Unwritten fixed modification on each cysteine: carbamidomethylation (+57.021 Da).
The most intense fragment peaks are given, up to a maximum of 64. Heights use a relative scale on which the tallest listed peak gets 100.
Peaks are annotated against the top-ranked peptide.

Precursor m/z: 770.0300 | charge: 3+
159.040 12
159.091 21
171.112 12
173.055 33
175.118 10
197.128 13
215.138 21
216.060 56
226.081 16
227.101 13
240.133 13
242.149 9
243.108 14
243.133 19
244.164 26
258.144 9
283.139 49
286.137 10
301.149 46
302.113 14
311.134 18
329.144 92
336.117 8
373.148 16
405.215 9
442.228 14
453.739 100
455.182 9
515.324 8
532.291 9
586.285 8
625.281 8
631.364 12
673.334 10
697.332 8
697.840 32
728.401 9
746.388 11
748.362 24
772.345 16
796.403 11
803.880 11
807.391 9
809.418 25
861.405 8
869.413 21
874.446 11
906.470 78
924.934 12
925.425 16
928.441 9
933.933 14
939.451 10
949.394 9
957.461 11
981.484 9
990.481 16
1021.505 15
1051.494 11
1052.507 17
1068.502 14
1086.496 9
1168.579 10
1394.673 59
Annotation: 159.040 b1, 171.112 int(GL), 215.138 int(LE-CO), 216.060 b2, 227.101 int(PE), 243.108 int(NQ), 243.133 int(LE), 244.164 y2, 301.149 a3, 311.134 b3-H2O, 329.144 b3, 442.228 b4, 532.291 y4, 631.364 y5, 697.840 y11^2, 746.388 y6, 748.362 y12^2, 803.880 y13-NH3^2, 869.413 y14^2, 874.446 y7, 924.934 y15-H2O^2, 925.425 y15-NH3^2, 933.933 y15^2, 981.484 y16-H2O^2, 990.481 y16^2, 1021.505 y8, 1168.579 y9, 1394.673 y11
Best hit: (carb)-DGLLENQTPEFFQDVCKPK
Reliability: 99%
Molecular formula: C101H154N26O34S | Precursor mass error: -6.9 ppm | Observed mass: 2307.068 Da | Residues the ladder does not order: N6-Q7, P9-E10, C16-K17, P18-K19

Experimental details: This one is from Homo sapiens. Experimental condition: material: glioblastoma cell line cells. Precursor fragmentation: HCD.